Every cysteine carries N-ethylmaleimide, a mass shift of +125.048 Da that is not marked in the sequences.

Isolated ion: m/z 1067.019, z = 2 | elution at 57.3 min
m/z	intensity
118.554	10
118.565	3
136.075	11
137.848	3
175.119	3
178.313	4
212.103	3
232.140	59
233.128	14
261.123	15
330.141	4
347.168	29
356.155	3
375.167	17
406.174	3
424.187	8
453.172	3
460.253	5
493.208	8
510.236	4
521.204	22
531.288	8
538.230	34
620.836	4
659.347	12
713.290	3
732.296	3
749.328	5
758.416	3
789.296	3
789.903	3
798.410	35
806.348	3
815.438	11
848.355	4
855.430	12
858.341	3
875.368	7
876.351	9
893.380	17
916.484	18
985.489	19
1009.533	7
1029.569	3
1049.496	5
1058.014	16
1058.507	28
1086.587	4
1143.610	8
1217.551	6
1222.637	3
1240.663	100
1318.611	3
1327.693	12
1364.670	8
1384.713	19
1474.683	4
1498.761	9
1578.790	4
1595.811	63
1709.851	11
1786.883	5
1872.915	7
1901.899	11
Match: YPYNPNGSPGGITGVQALN[Deamidated]GR, probability 99%
Mods: deamidation on N19
Molecular formula: C93H141N27O31
Monoisotopic mass: 2132.0287 Da
Share of listed intensity explained: 91%
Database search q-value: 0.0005
Measured neutral mass: 2132.023 Da
Marked peaks:
| m/z | ion |
|---|---|
| 136.075 | imm Y |
| 175.119 | y1 |
| 212.103 | int(NP) |
| 232.140 | y2 |
| 233.128 | a2 |
| 261.123 | b2 |
| 330.141 | y3-NH3 |
| 347.168 | y3 |
| 356.155 | int(PNGS) |
| 375.167 | int(PYN) |
| 406.174 | b3-H2O |
| 424.187 | b3 |
| 460.253 | y4 |
| 510.236 | a4 |
| 521.204 | b4-NH3 |
| 531.288 | y5 |
| 538.230 | b4 |
| 620.836 | y13²⁺ |
| 659.347 | y6 |
| 732.296 | b6-NH3 |
| 749.328 | b6 |
| 758.416 | y7 |
| 789.903 | y17-NH3²⁺ |
| 798.410 | y17²⁺ |
| 806.348 | b7 |
| 815.438 | y8 |
| 855.430 | y18²⁺ |
| 875.368 | b8-H2O |
| 876.351 | b8-NH3 |
| 893.380 | b8 |
| 916.484 | y9 |
| 985.489 | y20²⁺ |
| 1029.569 | y10 |
| 1058.014 | prec-H2O²⁺ |
| 1058.507 | prec-NH3²⁺ |
| 1086.587 | y11 |
| 1143.610 | y12 |
| 1217.551 | b12 |
| 1240.663 | y13 |
| 1318.611 | b13 |
| 1327.693 | y14 |
| 1384.713 | y15 |
| 1474.683 | b15 |
| 1498.761 | y16 |
| 1578.790 | y17-NH3 |
| 1595.811 | y17 |
| 1709.851 | y18 |
| 1786.883 | b18 |
| 1872.915 | y19 |
| 1901.899 | b19 |

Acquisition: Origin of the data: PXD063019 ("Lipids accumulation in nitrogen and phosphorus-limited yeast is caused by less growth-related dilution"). Species listed for the study: Yarrowia lipolytica and Rhodotorula toruloides. Recorded for this sample: strain: IFO0880; material: cells; method: label-free data-dependent acquisition, Orbitrap Fusion Lumos. Digestion: trypsin. The experiment used HCD for fragmentation.